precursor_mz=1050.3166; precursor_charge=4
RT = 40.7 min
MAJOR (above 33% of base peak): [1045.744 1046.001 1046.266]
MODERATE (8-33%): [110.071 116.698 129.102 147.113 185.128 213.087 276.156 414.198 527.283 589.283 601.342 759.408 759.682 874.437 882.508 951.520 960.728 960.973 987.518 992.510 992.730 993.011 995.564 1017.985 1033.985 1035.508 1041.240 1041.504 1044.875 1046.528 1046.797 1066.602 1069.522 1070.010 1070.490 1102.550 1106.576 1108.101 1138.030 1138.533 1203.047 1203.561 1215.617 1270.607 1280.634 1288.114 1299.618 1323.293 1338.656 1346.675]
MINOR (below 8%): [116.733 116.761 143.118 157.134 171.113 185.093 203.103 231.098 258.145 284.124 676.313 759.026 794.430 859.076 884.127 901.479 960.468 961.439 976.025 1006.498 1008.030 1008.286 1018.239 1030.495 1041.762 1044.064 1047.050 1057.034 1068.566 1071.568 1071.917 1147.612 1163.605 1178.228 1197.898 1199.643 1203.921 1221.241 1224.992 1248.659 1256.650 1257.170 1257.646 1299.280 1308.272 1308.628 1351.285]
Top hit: AVENINKIIAPEISGHDATLQPAIDKIMIDLDGTPNKSR
Conf.: very strong
Mass error: +6.4 ppm | Share of listed intensity explained: 21% | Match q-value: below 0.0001 | Residues whose order the peaks leave open: A1-V2, E3-N4, N6-I8, P11-H16, T19-L20, P22-I24, K26-I27, G33-T34, P35-R39
Assignments: {"y5": 601.34, "y7": 759.41, "y8": 874.44, "y9": 987.52, "y10": 1102.55, "y11": 1215.62, "y12": 1346.68, "y14 2+": 794.43, "y21 2+": 1163.61, "y23 2+": 1256.65, "y29 3+": 1044.88, "y30 3+": 1068.57, "b2": 171.11, "b4": 414.20, "b5": 527.28, "b8": 882.51, "b17 2+": 901.48, "b20 2+": 1044.06, "b21 2+": 1108.10, "b24 2+": 1248.66, "b27 3+": 951.52, "b22-H2O 2+": 1147.61, "a2": 143.12, "internal ISG": 258.15, "Imm-H": 110.07}

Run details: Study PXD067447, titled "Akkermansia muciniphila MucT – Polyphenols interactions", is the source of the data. Source species: Akkermansia muciniphila ATCC BAA-835. Conditions of this sample: strain: MucT (ATCC BAA-835); material: cells; medium: basal medium; treatment: vehicle control; time: 21 h. enzyme=trypsin. Spectra from Orbitrap Exploris 480, fragmentation method HCD.